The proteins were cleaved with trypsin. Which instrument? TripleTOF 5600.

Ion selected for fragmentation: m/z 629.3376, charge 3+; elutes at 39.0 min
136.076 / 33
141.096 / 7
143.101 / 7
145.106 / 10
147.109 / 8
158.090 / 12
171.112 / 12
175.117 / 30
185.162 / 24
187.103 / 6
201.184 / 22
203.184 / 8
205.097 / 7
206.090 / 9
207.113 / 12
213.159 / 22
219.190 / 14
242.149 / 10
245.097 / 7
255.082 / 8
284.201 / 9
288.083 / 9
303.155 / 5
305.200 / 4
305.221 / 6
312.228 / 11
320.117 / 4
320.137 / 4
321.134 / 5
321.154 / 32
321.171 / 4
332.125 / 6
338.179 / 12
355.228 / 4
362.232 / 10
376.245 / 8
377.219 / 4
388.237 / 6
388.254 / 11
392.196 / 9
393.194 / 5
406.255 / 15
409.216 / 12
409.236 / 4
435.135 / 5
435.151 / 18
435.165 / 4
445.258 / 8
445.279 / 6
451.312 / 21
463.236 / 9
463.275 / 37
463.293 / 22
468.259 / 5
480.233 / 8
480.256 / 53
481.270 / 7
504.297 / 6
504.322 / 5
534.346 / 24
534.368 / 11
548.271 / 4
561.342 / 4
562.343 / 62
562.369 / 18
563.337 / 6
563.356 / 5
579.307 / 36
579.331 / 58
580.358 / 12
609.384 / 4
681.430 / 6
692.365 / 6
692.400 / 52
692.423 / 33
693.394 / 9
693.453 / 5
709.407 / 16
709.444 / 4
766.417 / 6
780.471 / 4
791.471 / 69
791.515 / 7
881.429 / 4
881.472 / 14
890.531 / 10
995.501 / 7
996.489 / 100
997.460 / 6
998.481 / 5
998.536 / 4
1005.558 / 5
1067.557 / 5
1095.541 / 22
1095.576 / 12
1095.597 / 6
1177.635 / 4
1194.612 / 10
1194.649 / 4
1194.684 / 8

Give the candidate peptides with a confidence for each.
[iTRAQ8plex]-TGVFGDDVVIVAAYR
Confidence in the match: confident

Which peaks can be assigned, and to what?
996.489 b7, 791.471 y7, 562.343 b3, 579.331 y5, 480.256 y4, 692.400 y6, 463.275 b2, 136.076 immonium Y, 321.154 y2-NH3, 175.117 y1, 185.162 internal VI-CO, 534.346 a3, 213.159 internal VI, 709.407 b4, 406.255 b1, 881.472 b6, 409.216 y3, 171.112 internal VA, 338.179 y2, 158.090 y1-NH3, 1095.576 b8, 312.228 internal VVI, 242.149 internal VAA, 890.531 y8, 463.236 y4-NH3, 288.083 internal GDD, 392.196 y3-NH3, 205.097 internal FG, 445.279 b2-H2O, 1005.558 y9, 1067.557 a8, 1177.635 y11, 355.228 internal IVAA, 1194.649 b9

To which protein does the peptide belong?
acetyl-CoA C-acyltransferase (PKT, A0A0R4UXQ1), residues 46 to 60.

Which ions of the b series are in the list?
b1, b2, b3, b4, b6, b7, b8 and b9.